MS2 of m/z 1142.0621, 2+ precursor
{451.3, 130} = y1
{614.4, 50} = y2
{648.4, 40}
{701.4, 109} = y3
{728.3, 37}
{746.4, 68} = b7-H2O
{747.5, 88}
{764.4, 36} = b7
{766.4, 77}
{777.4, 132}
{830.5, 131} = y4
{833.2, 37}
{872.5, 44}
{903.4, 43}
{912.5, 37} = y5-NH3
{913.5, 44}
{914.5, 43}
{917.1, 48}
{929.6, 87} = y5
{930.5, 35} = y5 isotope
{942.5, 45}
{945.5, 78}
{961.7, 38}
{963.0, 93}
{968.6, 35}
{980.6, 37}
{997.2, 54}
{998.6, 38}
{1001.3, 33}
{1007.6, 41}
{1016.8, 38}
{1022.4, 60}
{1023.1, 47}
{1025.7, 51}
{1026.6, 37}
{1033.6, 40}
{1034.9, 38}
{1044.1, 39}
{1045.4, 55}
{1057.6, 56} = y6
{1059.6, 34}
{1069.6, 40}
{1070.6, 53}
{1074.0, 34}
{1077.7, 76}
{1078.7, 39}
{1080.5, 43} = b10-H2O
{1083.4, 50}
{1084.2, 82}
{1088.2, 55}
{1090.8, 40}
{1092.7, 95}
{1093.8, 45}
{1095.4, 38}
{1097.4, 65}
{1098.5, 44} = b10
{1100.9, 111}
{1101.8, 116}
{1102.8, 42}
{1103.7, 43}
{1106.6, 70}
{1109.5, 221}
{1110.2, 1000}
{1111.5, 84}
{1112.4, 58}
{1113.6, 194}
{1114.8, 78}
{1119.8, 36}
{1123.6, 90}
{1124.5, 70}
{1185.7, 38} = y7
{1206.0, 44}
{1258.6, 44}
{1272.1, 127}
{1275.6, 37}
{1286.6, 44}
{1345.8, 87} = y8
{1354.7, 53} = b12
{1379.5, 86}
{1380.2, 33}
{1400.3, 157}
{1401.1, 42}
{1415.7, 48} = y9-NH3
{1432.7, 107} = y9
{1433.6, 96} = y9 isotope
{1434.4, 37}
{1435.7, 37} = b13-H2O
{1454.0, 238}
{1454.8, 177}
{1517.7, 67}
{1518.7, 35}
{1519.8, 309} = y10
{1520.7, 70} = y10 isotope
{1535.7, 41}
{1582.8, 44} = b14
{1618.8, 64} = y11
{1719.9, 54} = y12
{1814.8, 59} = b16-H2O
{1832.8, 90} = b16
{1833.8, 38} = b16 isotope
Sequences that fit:
1. TDSFLTVSSC[+57.0215]QQVESYK[+304.2071] (confidence 0.99)
Molecular formula: C92[13C]7H156N22[15N]2O35S
Calculated mass: 2282.1061 Da
Explained intensity: 26%
Bonds covered: 12 of 16

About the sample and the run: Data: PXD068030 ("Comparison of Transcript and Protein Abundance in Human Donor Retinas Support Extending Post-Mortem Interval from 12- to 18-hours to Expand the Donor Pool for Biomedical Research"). Species of origin: Homo sapiens. Sample details: material: retina (macular punch inferior to fovea); mixed in multiplex: post-mortem interval 12 h and 18 h, 7 donors; fraction: high pH fraction 21% acetonitrile. Digest: trypsin. Mass spectrometer: Orbitrap Eclipse. Fragmentation method: CID. Fragment tolerance: 0.5 m/z.